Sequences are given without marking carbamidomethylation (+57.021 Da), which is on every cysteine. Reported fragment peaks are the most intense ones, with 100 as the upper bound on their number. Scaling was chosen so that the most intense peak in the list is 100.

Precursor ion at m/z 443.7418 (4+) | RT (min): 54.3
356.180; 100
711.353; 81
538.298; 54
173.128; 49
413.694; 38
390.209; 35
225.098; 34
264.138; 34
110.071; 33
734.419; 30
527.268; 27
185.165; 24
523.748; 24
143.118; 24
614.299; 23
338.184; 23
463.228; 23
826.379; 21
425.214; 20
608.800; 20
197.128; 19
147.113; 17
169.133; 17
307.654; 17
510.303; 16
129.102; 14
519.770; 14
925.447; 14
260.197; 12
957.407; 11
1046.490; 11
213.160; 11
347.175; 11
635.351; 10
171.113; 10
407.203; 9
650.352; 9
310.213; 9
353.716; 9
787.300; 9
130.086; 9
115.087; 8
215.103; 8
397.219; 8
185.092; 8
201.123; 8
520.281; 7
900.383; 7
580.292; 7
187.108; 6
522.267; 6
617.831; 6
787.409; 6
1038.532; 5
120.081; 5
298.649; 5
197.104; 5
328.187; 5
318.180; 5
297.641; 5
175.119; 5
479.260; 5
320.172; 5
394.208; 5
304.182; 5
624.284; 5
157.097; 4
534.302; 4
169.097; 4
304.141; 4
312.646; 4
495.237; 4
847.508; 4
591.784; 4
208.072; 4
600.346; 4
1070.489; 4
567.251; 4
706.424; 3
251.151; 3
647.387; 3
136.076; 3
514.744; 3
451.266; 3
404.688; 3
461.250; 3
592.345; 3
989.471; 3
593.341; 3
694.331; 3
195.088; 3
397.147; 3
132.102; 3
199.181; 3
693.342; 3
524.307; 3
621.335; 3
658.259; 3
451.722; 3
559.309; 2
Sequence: SLSHLPVIVDPSHGTGR - near certain, 98%
Theoretical neutral mass: 1770.9377 Da; Intensity explained: 74%; Bond coverage: 12 of 16; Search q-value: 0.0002; Neutral mass: 1770.938 Da; Order not shown by the fragments: S1-L2, S3-H4, G14-G16
Fragment annotation:
* 110.071 = immonium H
* 157.097 = internal PS-CO
* 169.133 = internal PV-CO
* 173.128 = a2+
* 175.119 = y1+
* 185.092 = internal PS
* 185.165 = internal VI-CO
* 187.108 = internal VD-CO
* 195.088 = internal HG
* 197.104 = internal SH-CO
* 197.128 = internal PV
* 201.123 = b2+
* 213.160 = internal VI
* 215.103 = internal VD
* 225.098 = internal SH
* 251.151 = internal HL
* 264.138 = y5++
* 298.649 = y6-H2O++
* 307.654 = y6++
* 310.213 = internal LPV
* 318.180 = b6++
* 320.172 = internal LSH-H2O
* 328.187 = internal IVD
* 338.184 = internal LSH
* 347.175 = y7-H2O++
* 356.180 = y7++
* 390.209 = y4+
* 397.219 = a4+
* 404.688 = y8-H2O++
* 407.203 = b4-H2O+
* 413.694 = y8++
* 425.214 = b4+
* 451.266 = internal LSHL
* 463.228 = y9++
* 510.303 = a5+
* 519.770 = y10++
* 524.307 = internal PVIVD
* 527.268 = y5+
* 538.298 = b5+
* 614.299 = y6+
* 617.831 = y12++
* 635.351 = b6+
* 693.342 = y7-H2O+
* 694.331 = y7-NH3+
* 706.424 = a7+
* 711.353 = y7+
* 734.419 = b7+
* 826.379 = y8+
* 847.508 = b8+
* 925.447 = y9+
* 1038.532 = y10+

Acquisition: Proteolysis was carried out with trypsin. The fragmentation method was HCD, and the measurements were made on Orbitrap Exploris 480.